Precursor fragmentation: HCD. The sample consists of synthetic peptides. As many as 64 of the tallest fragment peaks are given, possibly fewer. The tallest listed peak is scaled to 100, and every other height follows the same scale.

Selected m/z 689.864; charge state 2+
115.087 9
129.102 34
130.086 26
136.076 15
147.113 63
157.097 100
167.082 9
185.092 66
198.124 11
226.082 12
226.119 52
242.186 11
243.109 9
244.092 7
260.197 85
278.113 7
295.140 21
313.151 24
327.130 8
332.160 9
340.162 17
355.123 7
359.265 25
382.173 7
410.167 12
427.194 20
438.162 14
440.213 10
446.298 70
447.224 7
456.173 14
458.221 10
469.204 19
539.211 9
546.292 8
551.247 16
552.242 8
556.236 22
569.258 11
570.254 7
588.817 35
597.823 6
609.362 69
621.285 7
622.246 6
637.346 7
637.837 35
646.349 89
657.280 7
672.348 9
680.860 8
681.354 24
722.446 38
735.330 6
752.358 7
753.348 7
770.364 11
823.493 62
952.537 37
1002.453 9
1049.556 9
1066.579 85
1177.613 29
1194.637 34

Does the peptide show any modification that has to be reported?
No modifications to list.

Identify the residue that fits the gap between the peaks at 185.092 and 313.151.
The observed gap, 128.059, agrees with the residue mass of glutamine (Q), 128.059.

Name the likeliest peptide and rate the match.
SPQNETLYSVLK
Reliability: 0.99

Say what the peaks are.
129.102  y(1)-H2O
130.086  y(1)-NH3
136.076  imm. Y
147.113  y(1)
157.097  a(2)
167.082  b(2)-H2O
185.092  b(2)
198.124  int. PQ-CO
226.082  int. NE-H2O
226.119  int. PQ
242.186  y(2)-H2O
243.109  int. QN
244.092  int. NE
260.197  y(2)
295.140  b(3)-H2O
313.151  b(3)
340.162  int. PQN
359.265  y(3)
410.167  b(4)-NH3
427.194  b(4)
446.298  y(4)
469.204  int. PQNE
539.211  b(5)-NH3
556.236  b(5)
570.254  int. PQNET
588.817  y(10)-H2O^2
597.823  y(10)^2
609.362  y(5)
637.346  y(11)-H2O^2
637.837  y(11)-NH3^2
646.349  y(11)^2
657.280  b(6)
680.860  parent-H2O^2
681.354  parent-NH3^2
722.446  y(6)
752.358  b(7)-H2O
753.348  b(7)-NH3
770.364  b(7)
823.493  y(7)
952.537  y(8)
1002.453  b(9)-H2O
1049.556  y(9)-NH3
1066.579  y(9)
1177.613  y(10)-NH3
1194.637  y(10)

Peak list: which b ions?
b2, b3, b4, b5, b6 and b7.

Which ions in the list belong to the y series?
y1, y2, y3, y4, y5, y6, y7, y8, y9, y10 and y11.

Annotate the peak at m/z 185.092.
The ion at m/z 185.092 is b(2), corresponding to the first 2 residues (SP), charge 1+.

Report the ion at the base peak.
m/z 157.097 is identified as a(2), representing the first 2 residues (SP), charge 1+, minus CO.